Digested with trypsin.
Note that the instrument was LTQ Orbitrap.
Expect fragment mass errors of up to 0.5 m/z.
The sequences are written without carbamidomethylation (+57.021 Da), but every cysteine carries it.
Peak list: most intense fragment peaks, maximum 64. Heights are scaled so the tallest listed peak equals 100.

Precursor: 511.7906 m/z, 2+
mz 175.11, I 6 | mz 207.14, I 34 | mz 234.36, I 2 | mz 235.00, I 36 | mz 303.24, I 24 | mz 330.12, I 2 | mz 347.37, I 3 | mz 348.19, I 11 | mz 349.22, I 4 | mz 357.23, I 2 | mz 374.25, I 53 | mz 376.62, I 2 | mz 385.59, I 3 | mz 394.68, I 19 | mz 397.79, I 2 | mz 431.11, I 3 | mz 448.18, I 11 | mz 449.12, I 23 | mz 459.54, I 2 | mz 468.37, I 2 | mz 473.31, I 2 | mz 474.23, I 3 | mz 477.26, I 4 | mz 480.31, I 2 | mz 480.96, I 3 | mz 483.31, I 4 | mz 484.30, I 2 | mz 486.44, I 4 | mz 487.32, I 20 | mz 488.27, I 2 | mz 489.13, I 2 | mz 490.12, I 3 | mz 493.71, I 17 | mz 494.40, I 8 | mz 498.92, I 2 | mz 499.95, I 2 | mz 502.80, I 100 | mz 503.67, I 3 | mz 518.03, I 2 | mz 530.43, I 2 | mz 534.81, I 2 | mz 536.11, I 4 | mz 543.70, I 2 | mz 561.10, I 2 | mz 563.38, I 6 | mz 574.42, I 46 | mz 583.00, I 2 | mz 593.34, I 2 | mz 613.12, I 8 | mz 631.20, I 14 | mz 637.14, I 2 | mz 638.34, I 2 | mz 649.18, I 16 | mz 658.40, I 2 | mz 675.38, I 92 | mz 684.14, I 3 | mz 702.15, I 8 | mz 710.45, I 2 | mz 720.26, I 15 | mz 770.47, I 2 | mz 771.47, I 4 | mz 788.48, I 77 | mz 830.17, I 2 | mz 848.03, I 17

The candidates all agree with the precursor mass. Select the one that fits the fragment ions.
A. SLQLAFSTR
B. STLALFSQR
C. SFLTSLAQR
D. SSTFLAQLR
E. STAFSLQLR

The answer is C. Series b and y, matched ions: 4 for A, 6 for B, 16 for C, 6 for D and 4 for E.

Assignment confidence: almost certain, 99%
Peaks accounted for:
y1	175.11
a2	207.14
b2	235.00
y2	303.24
b3	348.19
y3	374.25
y7²⁺	394.68
b4-H2O	431.11
b4	449.12
y8²⁺	468.37
y4	487.32
y4+i	488.27
prec-H2O²⁺	502.80
b5	536.11
y5	574.42
b6-H2O	631.20
b6	649.18
y6	675.38
b7	720.26
y7-H2O	770.47
y7-NH3	771.47
y7	788.48